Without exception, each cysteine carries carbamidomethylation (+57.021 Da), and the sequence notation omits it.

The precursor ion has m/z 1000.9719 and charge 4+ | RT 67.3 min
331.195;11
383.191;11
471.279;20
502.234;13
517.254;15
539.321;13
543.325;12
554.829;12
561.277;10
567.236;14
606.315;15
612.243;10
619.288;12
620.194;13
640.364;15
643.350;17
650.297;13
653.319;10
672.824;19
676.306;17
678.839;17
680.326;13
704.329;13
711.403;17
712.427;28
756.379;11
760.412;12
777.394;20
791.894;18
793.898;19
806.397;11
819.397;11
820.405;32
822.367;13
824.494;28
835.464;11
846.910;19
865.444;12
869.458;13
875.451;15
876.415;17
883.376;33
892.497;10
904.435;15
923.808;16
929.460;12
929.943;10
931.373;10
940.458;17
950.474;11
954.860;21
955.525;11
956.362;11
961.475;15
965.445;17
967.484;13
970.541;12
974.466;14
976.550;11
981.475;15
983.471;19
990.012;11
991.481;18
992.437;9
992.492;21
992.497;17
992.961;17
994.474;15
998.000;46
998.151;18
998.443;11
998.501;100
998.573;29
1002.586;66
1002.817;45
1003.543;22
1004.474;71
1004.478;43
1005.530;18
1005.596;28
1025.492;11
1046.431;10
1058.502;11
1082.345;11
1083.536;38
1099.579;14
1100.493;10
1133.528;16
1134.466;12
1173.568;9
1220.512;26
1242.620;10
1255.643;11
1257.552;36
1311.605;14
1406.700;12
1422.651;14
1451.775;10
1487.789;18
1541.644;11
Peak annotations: y6 at 653.319; y8 +DD at 883.376; y9 +Y at 1046.431; y10++ +S at 567.236; y11 +S at 1220.512; y14 +SSF at 1541.644; y24++ at 1257.552; b6 at 539.321; b7 +T at 640.364; b8 +A at 711.403; b9 +I at 824.494; b15 at 1487.789
Best hit: ISPVAATAISTIQSM[Oxidation]PLSGFGNSNVSSFSSYDDGFSSQK
Probability: 90%
Modifications: oxidation on M15; Elemental formula: C173H266N44O63S; Calculated monoisotopic mass: 3999.8684 Da; Precursor mass error: -2.5 ppm; Intensity explained: 13%; Bond coverage: 11 of 38; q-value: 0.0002; Precursor neutral mass: 3999.858 Da; Order not fixed by the main ion series: I1-A6, S10-M15, P16-V25, S26-F28, G34-K39

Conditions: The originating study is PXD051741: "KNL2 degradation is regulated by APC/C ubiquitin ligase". Organism(s): Arabidopsis thaliana. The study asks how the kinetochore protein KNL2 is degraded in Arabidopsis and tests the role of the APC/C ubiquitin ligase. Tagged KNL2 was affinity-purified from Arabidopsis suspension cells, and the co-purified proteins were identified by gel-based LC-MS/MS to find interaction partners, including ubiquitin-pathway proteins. The sample: extract: IgG bead affinity purification, in-gel tryptic digest. The proteins were cleaved with trypsin. Instrument: maXis.